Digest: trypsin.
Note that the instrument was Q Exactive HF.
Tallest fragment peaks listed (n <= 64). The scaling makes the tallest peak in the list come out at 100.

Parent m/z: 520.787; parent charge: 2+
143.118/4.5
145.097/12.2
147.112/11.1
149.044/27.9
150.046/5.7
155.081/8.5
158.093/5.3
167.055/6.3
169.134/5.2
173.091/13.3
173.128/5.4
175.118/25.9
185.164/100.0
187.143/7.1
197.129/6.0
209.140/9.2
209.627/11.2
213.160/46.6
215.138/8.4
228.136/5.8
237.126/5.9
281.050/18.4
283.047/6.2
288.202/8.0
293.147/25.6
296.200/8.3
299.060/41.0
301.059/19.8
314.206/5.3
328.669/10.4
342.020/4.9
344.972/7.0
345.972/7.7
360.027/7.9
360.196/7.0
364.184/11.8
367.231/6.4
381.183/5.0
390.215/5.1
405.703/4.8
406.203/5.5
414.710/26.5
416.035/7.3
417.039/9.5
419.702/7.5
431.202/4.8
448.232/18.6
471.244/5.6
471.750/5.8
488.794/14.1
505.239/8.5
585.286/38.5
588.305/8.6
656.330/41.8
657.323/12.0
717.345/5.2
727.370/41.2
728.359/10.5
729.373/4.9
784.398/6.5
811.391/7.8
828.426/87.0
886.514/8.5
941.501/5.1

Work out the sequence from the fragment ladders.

The precursor ion at m/z 520.787 carries charge 2+, so its neutral mass is 1039.559 Da.

Take water plus a proton (19.018) as the start and read the y series from the C-terminus:
y1 175.118: +156.100 = R
y2 288.202: +113.084 = L/I
y3 448.232: +160.030 = C(+57.02)
y4 585.286: +137.054 = H
y5 656.330: +71.044 = A
y6 727.370: +71.040 = A
y7 828.426: +101.056 = T
y8 941.501: +113.075 = L/I
What is left from the last y ion to MH+: 99.07 = V

b series, N-terminal residue first, counted from a proton (1.007):
b2 213.160: +212.153 = possibly L/I + V
b3 314.206: +101.046 = T

matched_peptide = VLTAAHC(+57.02)IR; calculated_mass = 1039.560 Da. Note that the steps do not separate L from I.

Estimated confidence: very likely, 95%
Runners-up: VLTAAHC(+57.02)LR, long shot, 5%
Ion assignments under the best match: TA-28 internal 145.097; TA-18 internal 155.081; y1-17 158.093; TA internal 173.091; y1 175.118; a2 185.164; LT-28 internal 187.143; LT-18 internal 197.129; b2 213.160; LT internal 215.138; y2 288.202; y4^2+ 293.147; b3-18 296.200; b3 314.206; y5^2+ 328.669; y6^2+ 364.184; b4-18 367.231; y7-18^2+ 405.703; y7-17^2+ 406.203; y7^2+ 414.710; y3-17 431.202; y3 448.232; y8^2+ 471.244; y8^2+ isotope 471.750; y4 585.286; y5 656.330; y6 727.370; y7-17 811.391; y7 828.426; y8 941.501